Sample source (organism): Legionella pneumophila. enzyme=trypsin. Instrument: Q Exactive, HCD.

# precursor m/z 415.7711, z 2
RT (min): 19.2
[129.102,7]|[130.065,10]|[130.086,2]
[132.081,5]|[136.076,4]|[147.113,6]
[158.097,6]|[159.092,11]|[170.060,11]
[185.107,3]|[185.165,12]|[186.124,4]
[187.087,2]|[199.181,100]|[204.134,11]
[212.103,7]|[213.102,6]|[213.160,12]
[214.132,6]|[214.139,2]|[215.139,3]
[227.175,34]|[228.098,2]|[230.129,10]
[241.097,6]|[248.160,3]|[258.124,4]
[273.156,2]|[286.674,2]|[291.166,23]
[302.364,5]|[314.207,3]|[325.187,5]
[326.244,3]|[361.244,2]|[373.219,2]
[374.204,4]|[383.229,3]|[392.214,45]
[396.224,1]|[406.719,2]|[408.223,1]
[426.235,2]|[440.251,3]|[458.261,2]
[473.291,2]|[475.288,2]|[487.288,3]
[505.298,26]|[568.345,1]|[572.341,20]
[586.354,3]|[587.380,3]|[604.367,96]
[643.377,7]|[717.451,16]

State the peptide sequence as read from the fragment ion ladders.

A neutral mass of 829.528 Da follows from the precursor at m/z 415.7711 with charge 2+.

From a start of water plus a proton (19.018), the y ions read from the C-terminal end:
y1 147.113: +128.095 = K
y2 204.134: +57.021 = G
y3 291.166: +87.032 = S
y4 392.214: +101.048 = T
y5 505.298: +113.084 = L/I
y6 604.367: +99.069 = V
y7 717.451: +113.084 = L/I
MH+ minus the last y ion: 113.08 = L/I

Reading from the N-terminal end, the b series starts at a proton (1.007):
b2 227.175: +226.168 = tentatively L/I + L/I
b3 326.244: +99.069 = V

The spectrum matches IIVITSGK, whose calculated mass is 829.527 Da. The steps do not tell L from I, so the letters chosen there are not shown by the ladders.

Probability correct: 99%
Fragment ions: {"199.181": "a2", "604.367": "y6", "392.214": "y4", "227.175": "b2", "505.298": "y5", "291.166": "y3", "717.451": "y7", "185.165": "internal IV-CO", "213.160": "internal IV", "204.134": "y2", "129.102": "y1-H2O", "147.113": "y1", "374.204": "y4-H2O", "186.124": "y2-H2O", "215.139": "internal IT", "326.244": "b3", "586.354": "y6-H2O", "314.207": "internal VIT", "487.288": "y5-H2O", "130.086": "y1-NH3", "273.156": "y3-H2O"}